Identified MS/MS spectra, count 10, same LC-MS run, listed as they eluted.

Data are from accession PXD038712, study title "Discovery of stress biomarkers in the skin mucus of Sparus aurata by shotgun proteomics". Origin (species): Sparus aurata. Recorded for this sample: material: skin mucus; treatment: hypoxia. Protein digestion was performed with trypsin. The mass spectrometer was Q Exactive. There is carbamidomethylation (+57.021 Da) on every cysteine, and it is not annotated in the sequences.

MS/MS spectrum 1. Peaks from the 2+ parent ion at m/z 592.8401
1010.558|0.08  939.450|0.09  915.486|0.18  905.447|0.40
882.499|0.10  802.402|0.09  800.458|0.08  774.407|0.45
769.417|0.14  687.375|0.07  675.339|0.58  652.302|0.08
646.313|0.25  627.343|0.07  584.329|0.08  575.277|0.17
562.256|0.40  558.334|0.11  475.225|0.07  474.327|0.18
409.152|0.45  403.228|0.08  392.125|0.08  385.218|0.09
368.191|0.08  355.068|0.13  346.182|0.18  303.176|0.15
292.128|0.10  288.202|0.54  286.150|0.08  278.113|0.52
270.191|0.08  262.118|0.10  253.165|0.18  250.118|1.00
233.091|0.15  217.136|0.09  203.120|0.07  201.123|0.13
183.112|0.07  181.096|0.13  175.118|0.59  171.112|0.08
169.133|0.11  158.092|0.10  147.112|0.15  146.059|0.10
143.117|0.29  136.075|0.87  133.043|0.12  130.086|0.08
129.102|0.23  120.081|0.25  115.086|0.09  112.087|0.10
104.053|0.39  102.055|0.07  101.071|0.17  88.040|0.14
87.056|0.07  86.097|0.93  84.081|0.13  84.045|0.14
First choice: IRDLEAALQR
Confidence: near certain, 99%
Fragment assignments:
| m/z | ion |
|---|---|
| 84.045 | immonium E-H2O |
| 86.097 | immonium L/I |
| 88.040 | immonium D |
| 101.071 | immonium Q |
| 102.055 | immonium E |
| 112.087 | immonium R-NH3 |
| 158.092 | y1-NH3 |
| 175.118 | y1 |
| 253.165 | b2-NH3 |
| 270.191 | b2 |
| 286.150 | y2-NH3 |
| 303.176 | y2 |
| 368.191 | b3-NH3 |
| 385.218 | b3 |
| 558.334 | y5 |
| 584.329 | p-NH3^2 |
| 627.343 | b5 |
| 687.375 | y6 |
| 769.417 | b7 |
| 800.458 | y7 |
| 882.499 | b8 |
| 915.486 | y8 |
| 1010.558 | b9 |

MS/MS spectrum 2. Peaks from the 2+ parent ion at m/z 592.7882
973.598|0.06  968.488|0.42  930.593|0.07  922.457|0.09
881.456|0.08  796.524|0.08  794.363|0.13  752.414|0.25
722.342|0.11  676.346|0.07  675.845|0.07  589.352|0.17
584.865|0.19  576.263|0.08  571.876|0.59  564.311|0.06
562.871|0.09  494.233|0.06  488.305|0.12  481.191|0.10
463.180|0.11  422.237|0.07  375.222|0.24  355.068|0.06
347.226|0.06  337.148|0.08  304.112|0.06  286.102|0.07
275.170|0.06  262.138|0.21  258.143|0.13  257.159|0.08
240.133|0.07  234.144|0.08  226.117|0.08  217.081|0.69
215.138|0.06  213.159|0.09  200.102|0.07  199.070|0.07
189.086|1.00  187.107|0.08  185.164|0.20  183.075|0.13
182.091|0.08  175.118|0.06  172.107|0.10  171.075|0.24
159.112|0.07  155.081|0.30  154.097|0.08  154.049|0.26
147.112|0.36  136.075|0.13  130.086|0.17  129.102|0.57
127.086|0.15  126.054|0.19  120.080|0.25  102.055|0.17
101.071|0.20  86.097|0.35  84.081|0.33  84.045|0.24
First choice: SESEYTILDK
Confidence: near certain, 99%
Fragment assignments:
| m/z | ion |
|---|---|
| 84.045 | immonium E-H2O |
| 84.081 | immonium K-NH3 |
| 86.097 | immonium L/I |
| 102.055 | immonium E |
| 129.102 | y1-H2O |
| 130.086 | y1-NH3 |
| 136.075 | immonium Y |
| 147.112 | y1 |
| 189.086 | a2 |
| 199.070 | b2-H2O |
| 217.081 | b2 |
| 262.138 | y2 |
| 286.102 | b3-H2O |
| 304.112 | b3 |
| 375.222 | y3 |
| 481.191 | internal SEYT |
| 488.305 | y4 |
| 589.352 | y5 |
| 752.414 | y6 |
| 881.456 | y7 |
| 968.488 | y8 |

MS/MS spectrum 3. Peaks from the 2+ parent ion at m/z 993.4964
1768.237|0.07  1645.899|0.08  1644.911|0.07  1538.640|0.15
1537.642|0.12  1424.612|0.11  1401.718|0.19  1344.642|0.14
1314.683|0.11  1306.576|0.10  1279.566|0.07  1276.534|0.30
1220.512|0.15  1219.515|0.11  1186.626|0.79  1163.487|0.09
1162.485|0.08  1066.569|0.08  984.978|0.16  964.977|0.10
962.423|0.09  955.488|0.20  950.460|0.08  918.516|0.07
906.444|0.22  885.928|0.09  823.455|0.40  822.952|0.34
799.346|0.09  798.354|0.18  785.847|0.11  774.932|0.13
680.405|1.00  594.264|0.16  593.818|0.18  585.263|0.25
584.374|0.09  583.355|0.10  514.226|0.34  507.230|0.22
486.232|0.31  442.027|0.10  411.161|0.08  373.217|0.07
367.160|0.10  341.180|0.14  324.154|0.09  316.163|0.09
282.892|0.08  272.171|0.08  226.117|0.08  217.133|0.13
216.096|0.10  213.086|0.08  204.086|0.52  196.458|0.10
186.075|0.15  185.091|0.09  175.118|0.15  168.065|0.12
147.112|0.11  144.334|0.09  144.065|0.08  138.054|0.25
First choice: [Gln->pyro-Glu]-QASPFASQPGNTHPPITPR
Confidence: near certain, 99%
Fragment assignments:
| m/z | ion |
|---|---|
| 175.118 | y1 |
| 272.171 | y2 |
| 316.163 | internal PFA |
| 367.160 | b4 |
| 373.217 | y3 |
| 486.232 | a5 |
| 507.230 | internal PGNTH |
| 514.226 | b5 |
| 583.355 | y5 |
| 585.263 | b6 |
| 593.818 | y11^2 |
| 680.405 | y6 |
| 906.444 | b18^2 |
| 918.516 | y8 |
| 984.978 | p-NH3^2 |
| 1186.626 | y11 |
| 1306.576 | b13 |
| 1314.683 | y12 |
| 1401.718 | y13 |

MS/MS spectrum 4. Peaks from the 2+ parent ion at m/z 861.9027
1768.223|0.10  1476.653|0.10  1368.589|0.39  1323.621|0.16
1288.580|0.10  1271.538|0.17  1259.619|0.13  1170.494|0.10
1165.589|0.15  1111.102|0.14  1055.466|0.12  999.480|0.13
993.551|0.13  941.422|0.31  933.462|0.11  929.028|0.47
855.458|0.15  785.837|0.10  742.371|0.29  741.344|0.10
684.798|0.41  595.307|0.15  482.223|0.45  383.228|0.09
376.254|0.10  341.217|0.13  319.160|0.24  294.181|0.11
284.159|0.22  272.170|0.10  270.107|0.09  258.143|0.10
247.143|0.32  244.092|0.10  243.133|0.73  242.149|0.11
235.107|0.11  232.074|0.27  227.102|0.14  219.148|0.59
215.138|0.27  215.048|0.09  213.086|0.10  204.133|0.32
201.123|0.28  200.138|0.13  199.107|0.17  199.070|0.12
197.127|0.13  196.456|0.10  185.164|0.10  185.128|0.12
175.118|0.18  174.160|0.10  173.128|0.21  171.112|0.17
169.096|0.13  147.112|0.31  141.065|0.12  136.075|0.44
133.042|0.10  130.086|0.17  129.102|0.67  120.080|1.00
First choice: FVTSGGDGM[Oxidation]IFIYDGK
Confidence: near certain, 99%
Fragment assignments:
| m/z | ion |
|---|---|
| 120.080 | immonium F |
| 129.102 | y1-H2O |
| 130.086 | y1-NH3 |
| 136.075 | immonium Y |
| 147.112 | y1 |
| 204.133 | y2 |
| 219.148 | a2 |
| 247.143 | b2 |
| 319.160 | y3 |
| 482.223 | y4 |
| 595.307 | y5 |
| 742.371 | y6 |
| 855.458 | y7 |
| 1288.580 | y12 |
| 1476.653 | y14 |
Further peaks fit a co-eluting peptide: LELPTDNPEYEEFK, 2+, precursor 862.40. Ions: b2 243.133, y2 294.181, y7 941.422, y8 1055.466, y9 1170.494, y10 1271.538, y11 1368.589

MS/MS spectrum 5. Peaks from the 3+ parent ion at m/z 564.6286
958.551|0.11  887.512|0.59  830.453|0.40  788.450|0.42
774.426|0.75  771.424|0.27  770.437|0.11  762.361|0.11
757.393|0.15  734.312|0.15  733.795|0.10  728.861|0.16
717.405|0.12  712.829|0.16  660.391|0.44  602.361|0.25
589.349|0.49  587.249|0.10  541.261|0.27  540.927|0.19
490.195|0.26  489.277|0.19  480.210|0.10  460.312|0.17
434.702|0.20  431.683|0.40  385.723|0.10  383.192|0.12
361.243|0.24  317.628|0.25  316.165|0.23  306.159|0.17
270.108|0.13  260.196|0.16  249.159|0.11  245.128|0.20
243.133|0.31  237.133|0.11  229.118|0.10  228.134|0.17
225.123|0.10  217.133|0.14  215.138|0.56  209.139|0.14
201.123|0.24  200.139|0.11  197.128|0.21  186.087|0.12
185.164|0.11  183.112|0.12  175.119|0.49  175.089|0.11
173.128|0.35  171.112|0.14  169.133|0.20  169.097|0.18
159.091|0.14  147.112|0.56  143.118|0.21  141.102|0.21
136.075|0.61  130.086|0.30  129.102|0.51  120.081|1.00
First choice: MADTAPFAVQAEVTLK
Confidence: near certain, 99%
Fragment assignments:
| m/z | ion |
|---|---|
| 120.081 | immonium F |
| 129.102 | y1-H2O |
| 130.086 | y1-NH3 |
| 147.112 | y1 |
| 175.089 | a2 |
| 260.196 | y2 |
| 316.165 | internal APF |
| 361.243 | y3 |
| 385.723 | y7-H2O^2 |
| 460.312 | y4 |
| 490.195 | b5 |
| 587.249 | b6 |
| 589.349 | y5 |
| 660.391 | y6 |
| 734.312 | b7 |
| 770.437 | y7-H2O |
| 771.424 | y7-NH3 |
| 788.450 | y7 |
| 887.512 | y8 |
| 958.551 | y9 |

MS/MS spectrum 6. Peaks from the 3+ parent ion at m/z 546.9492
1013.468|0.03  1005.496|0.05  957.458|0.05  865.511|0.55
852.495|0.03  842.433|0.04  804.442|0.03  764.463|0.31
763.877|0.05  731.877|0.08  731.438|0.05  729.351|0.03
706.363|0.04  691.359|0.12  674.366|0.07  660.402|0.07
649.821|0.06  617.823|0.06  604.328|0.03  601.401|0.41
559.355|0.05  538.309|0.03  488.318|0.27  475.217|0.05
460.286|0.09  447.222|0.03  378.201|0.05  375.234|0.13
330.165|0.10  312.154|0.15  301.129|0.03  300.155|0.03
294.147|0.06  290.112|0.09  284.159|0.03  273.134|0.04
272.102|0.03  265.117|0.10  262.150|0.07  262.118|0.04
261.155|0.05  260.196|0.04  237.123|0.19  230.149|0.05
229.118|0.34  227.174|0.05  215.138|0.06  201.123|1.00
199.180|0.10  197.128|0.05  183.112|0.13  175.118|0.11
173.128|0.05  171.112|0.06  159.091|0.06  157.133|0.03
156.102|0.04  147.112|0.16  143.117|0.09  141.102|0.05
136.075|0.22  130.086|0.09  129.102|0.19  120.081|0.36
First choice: LLNWVVEHMGESPK
Confidence: very likely, 90%
Fragment assignments:
| m/z | ion |
|---|---|
| 129.102 | y1-H2O |
| 130.086 | y1-NH3 |
| 147.112 | y1 |
| 159.091 | immonium W |
| 199.180 | a2 |
| 227.174 | b2 |
| 649.821 | y11^2 |
| 1013.468 | y9 |

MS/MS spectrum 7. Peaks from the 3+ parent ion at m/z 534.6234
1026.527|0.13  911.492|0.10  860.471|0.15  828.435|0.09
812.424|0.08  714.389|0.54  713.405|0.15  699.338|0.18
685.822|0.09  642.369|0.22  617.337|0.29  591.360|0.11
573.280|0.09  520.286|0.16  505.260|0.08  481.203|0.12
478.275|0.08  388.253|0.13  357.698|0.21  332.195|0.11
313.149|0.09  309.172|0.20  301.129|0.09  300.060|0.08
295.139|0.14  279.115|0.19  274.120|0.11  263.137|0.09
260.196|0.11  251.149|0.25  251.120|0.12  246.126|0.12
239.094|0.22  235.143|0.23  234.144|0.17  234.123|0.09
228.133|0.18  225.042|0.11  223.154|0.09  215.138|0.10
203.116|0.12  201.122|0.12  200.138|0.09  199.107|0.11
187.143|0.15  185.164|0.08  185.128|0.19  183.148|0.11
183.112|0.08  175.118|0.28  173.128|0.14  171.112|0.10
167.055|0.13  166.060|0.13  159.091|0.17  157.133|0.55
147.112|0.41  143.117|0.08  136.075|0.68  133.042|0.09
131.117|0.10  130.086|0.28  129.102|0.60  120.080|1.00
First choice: AIFMIPTNPPPTFR
Confidence: near certain, 99%
Fragment assignments:
| m/z | ion |
|---|---|
| 120.080 | immonium F |
| 157.133 | a2 |
| 175.118 | y1 |
| 185.128 | b2 |
| 203.116 | y3-H2O^2 |
| 295.139 | internal PTN-H2O |
| 309.172 | y5^2 |
| 313.149 | internal PTN |
| 332.195 | b3 |
| 357.698 | y6^2 |
| 505.260 | y9-NH3^2 |
| 520.286 | y4 |
| 617.337 | y5 |
| 714.389 | y6 |
| 828.435 | y7 |
| 1026.527 | y9 |

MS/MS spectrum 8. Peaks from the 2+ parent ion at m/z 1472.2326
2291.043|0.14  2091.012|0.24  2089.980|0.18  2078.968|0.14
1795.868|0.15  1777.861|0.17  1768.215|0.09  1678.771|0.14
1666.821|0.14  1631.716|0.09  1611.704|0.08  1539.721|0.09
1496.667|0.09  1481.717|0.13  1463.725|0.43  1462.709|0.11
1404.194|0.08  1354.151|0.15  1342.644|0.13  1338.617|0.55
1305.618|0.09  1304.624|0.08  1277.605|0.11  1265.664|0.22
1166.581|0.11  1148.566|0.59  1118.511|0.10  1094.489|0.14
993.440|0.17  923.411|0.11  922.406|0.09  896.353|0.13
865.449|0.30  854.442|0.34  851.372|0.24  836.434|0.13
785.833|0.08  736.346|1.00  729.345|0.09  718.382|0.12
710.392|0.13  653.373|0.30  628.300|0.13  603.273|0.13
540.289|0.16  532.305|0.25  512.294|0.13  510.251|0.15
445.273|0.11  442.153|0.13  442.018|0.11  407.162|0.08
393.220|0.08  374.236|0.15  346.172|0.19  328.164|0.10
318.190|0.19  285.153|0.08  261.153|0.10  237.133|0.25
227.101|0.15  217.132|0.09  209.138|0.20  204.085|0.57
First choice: HVVGFLGGSPSQVSEGKEPADFWSALGGK
Confidence: near certain, 99%
Fragment assignments:
| m/z | ion |
|---|---|
| 209.138 | a2 |
| 227.101 | internal EP |
| 237.133 | b2 |
| 261.153 | y3 |
| 318.190 | b3-H2O |
| 374.236 | y4 |
| 393.220 | b4 |
| 445.273 | y5 |
| 512.294 | a5 |
| 532.305 | y6 |
| 540.289 | b5 |
| 653.373 | b6 |
| 710.392 | b7 |
| 718.382 | y7 |
| 836.434 | b9-H2O |
| 854.442 | b9 |
| 865.449 | y8 |
| 1148.566 | y11 |
| 1166.581 | b12 |
| 1265.664 | b13 |
| 1277.605 | y12 |
| 1304.624 | y26^2 |
| 1354.151 | y27^2 |
| 1462.709 | y14 |
| 1463.725 | p-NH3^2 |
| 1481.717 | b15 |
| 1666.821 | b17 |
| 1678.771 | y16 |
| 1777.861 | y17 |
| 1795.868 | b18 |
| 2078.968 | b21 |
| 2089.980 | y20 |
| 2291.043 | y23 |

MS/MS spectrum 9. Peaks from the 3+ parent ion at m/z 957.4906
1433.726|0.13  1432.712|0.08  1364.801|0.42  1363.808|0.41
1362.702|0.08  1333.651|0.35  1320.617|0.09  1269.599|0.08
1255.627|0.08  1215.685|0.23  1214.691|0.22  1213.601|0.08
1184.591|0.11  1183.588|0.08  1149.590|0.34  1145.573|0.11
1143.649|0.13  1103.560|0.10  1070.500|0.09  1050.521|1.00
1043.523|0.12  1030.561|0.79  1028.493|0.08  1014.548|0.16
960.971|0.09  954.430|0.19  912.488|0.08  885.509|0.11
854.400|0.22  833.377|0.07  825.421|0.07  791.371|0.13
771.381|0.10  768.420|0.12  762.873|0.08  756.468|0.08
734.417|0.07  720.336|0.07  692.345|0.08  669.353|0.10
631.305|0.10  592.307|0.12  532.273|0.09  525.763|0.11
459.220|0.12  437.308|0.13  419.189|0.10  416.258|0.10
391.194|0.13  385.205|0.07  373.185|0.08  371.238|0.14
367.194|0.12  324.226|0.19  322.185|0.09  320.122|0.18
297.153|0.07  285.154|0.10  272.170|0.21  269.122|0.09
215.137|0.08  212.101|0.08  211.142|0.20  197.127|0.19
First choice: FDGVLGMAYPSISVANVVPVFDTAMAAK
Confidence: very likely, 90%
Fragment assignments:
| m/z | ion |
|---|---|
| 285.154 | internal VAN |
| 320.122 | b3 |
| 373.185 | internal LGMA |
| 385.205 | internal DGVL |
| 391.194 | a4 |
| 419.189 | b4 |
| 459.220 | internal PVFD |
| 525.763 | y10^2 |
| 532.273 | b5 |
| 592.307 | y6 |
| 631.305 | internal PVFDTA |
| 720.336 | b7 |
| 791.371 | b8 |
| 854.400 | y8 |
| 954.430 | b9 |
| 1050.521 | y10 |
| 1149.590 | y11 |
| 1320.617 | b13-H2O |
| 1362.702 | y13 |
| 1433.726 | y14 |
Further peaks fit a co-eluting peptide: GPGFGVGGPVGGMLAGQTIALPAQGLIEFR, 3+, precursor 956.52. Ions: b3 212.101, y2 322.185, y6 734.417, b10 825.421, y9 1030.561, b13 1070.500, y10 1143.649, b14 1183.588

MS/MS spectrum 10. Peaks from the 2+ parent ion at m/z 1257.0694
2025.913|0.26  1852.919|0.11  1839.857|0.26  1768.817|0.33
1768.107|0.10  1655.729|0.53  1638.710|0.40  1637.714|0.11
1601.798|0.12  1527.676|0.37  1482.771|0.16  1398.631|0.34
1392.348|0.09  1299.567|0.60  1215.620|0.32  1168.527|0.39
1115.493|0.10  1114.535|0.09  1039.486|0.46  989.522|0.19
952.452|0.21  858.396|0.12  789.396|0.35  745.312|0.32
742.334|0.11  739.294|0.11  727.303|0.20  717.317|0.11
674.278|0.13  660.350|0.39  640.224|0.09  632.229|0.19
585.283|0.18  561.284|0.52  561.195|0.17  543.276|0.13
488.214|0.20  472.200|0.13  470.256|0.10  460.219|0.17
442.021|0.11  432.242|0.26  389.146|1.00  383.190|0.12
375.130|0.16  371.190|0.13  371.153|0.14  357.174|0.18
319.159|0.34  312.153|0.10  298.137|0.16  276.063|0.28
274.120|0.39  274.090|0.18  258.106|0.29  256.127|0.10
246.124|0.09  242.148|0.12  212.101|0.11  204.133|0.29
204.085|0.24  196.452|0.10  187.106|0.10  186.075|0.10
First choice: LCDVGEAIQEVMESYEVELDGK
Confidence: near certain, 99%
Fragment assignments:
| m/z | ion |
|---|---|
| 187.106 | y2-NH3 |
| 204.133 | y2 |
| 242.148 | internal IQ |
| 246.124 | a2 |
| 258.106 | internal QE |
| 274.120 | b2 |
| 276.063 | internal CD |
| 319.159 | y3 |
| 357.174 | internal QEV |
| 371.190 | internal IQE |
| 375.130 | internal CDV |
| 389.146 | b3 |
| 432.242 | y4 |
| 460.219 | a4 |
| 470.256 | internal IQEV |
| 488.214 | b4 |
| 543.276 | y5-H2O |
| 561.284 | y5 |
| 660.350 | y6 |
| 674.278 | b6 |
| 717.317 | a7 |
| 727.303 | b7-H2O |
| 745.312 | b7 |
| 789.396 | y7 |
| 858.396 | b8 |
| 952.452 | y8 |
| 1039.486 | y9 |
| 1115.493 | b10 |
| 1168.527 | y10 |
| 1299.567 | y11 |
| 1398.631 | y12 |
| 1527.676 | y13 |
| 1637.714 | y14-H2O |
| 1638.710 | y14-NH3 |
| 1655.729 | y14 |
| 1768.817 | y15 |
| 1839.857 | y16 |
| 2025.913 | y18 |